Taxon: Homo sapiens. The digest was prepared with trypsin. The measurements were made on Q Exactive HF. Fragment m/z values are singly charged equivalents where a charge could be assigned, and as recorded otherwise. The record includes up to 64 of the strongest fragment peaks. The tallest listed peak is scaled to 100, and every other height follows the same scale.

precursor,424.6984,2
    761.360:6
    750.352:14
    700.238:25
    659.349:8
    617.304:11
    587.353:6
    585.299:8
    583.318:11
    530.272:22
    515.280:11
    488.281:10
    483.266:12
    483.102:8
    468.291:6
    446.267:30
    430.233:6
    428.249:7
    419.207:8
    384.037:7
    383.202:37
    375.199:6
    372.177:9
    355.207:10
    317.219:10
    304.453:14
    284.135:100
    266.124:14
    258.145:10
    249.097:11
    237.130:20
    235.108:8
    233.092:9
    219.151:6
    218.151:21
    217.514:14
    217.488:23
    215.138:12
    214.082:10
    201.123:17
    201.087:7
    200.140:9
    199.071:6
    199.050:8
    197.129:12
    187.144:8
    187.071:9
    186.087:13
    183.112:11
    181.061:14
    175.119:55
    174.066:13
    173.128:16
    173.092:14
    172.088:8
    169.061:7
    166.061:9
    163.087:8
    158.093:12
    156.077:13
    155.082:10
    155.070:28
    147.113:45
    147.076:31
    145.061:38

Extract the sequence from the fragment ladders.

The precursor at m/z 424.6984 with charge 2+ has a neutral mass of 847.382 Da.

y series read C-terminus first; origin at water plus a proton (19.018):
y1 147.076: +128.058 = Q
y2 284.135: +137.059 = H
y3 383.202: +99.067 = V
y4 530.272: +147.070 = F
y5 617.304: +87.032 = S
y7 761.360: +144.056 = a gap that could be G + S
The last y ion falls 87.03 short of MH+, which corresponds to S

That gives S[gap 144.056]SFVHQ; these steps do not settle the rest.

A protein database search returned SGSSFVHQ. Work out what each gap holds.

Gap 144.056 -> GS (144.053)
Peptide mass: 847.382 Da (calculated).

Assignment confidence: 99%
Annotation:
| m/z | ion |
|---|---|
| 147.076 | y1 |
| 284.135 | y2 |
| 383.202 | y3 |
| 530.272 | y4 |
| 617.304 | y5 |
| 761.360 | y7 |
| 145.061 | b2 |
| 266.124 | y2-H2O |
| 372.177 | y7-H2O 2+ |
| 214.082 | b3-H2O |